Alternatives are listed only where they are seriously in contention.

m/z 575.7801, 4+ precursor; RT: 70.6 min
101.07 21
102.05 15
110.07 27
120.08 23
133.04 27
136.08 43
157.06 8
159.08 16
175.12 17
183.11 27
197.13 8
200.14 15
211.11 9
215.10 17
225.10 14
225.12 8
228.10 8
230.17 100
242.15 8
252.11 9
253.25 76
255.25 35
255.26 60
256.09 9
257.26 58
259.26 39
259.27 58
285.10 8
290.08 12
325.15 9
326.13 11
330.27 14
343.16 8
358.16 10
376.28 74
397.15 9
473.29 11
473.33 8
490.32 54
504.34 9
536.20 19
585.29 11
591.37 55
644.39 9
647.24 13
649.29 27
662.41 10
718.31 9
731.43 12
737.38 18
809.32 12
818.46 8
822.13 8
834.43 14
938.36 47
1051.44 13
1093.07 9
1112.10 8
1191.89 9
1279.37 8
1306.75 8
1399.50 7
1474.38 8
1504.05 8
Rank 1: M[Oxidation]HHNLC[Carbamidomethyl]ELQVDASSATNK[TMT6plex] (fairly high)
PTMs: oxidation on M1, carbamidomethylation on C6 and a TMT 6/10/11-plex tag on K18
Elemental formula: C91[13C]4H155N28[15N]O33S2
Precursor error: +1.1 ppm
Matched intensity: 44%
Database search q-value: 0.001
From protein: NTR domain-containing protein (MGAL_10B092205A, A0A8B6BPL4)
Location: 123-140
Species: Mytilus galloprovincialis
Precursor neutral mass: 2299.091 Da
Order not fixed by the main ion series: M1-H2, H3-N4, Q9-S14
Explained peaks:
230.17 → cleaved tag
376.28 → y1
591.37 → y3
490.32 → y2
938.36 → b7
133.04 → imm C(cam)
110.07 → imm H
649.29 → b5
101.07 → imm Q
536.20 → b4
102.05 → imm E
1051.44 → b8
809.32 → b6
731.43 → y5-18
585.29 → b5-64
473.29 → y2-17
662.41 → y4
358.16 → b3-64
325.15 → b5^2+
644.39 → y4-18
343.16 → internal QVD
818.46 → y6-18
285.10 → b2

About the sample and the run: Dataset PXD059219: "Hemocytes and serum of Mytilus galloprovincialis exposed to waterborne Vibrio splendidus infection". The origin of the sample is Mytilus galloprovincialis. Experimental condition: run type: fraction series; material: hemocytes; tmt mix: 5 control and 5 Vibrio splendidus infected pools; fraction: high pH fraction 3. The protease here was trypsin. Note that the instrument was LTQ Orbitrap Elite.